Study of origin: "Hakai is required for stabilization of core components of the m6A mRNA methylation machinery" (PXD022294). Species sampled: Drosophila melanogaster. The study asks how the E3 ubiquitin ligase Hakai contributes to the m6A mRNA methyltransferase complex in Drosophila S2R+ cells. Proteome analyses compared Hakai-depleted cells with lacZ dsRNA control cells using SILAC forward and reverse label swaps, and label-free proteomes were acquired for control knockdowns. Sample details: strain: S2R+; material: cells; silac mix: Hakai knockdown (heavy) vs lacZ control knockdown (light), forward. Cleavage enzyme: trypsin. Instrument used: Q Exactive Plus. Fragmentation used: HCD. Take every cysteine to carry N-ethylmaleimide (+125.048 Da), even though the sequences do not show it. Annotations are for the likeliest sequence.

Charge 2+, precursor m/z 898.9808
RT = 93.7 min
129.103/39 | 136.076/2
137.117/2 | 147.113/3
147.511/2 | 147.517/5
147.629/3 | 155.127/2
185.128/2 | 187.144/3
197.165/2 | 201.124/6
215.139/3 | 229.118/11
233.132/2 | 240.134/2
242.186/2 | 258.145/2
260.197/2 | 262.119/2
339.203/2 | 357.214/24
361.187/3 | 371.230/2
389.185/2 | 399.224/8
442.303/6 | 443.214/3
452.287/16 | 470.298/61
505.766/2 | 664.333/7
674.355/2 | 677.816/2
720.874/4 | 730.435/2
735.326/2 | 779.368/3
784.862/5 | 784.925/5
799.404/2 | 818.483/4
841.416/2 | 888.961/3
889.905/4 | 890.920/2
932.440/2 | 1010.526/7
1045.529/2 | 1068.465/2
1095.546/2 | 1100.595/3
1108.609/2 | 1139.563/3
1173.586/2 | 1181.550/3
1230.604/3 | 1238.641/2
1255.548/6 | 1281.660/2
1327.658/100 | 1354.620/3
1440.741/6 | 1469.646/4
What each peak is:
- y1, 147.113
- y2, 260.197
- y5, 674.355
- y7, 932.440
- y8, 1045.529
- y10, 1173.586
- y11, 1230.604
- y12, 1327.658
- y12++, 664.333
- y13, 1440.741
- y13++, 720.874
- y14++, 784.925
- b2, 229.118
- b3, 357.214
- b4, 470.298
- y1-H2O, 129.103
- y2-H2O, 242.186
- b3-H2O, 339.203
- b4-H2O, 452.287
- a2, 201.124
- a4, 442.303
- AI internal, 185.128
- EK-H2O internal, 240.134
- EK internal, 258.145
- EKI internal, 371.230
- AIEE internal, 443.214
Best hit: VEKIPGGAIEESCVLK, 0.99
Mods: only the fixed ones
Intensity explained: 74%
From protein: T-complex protein 1 subunit gamma (CCT3, P48605)
Neutral mass: 1795.947 Da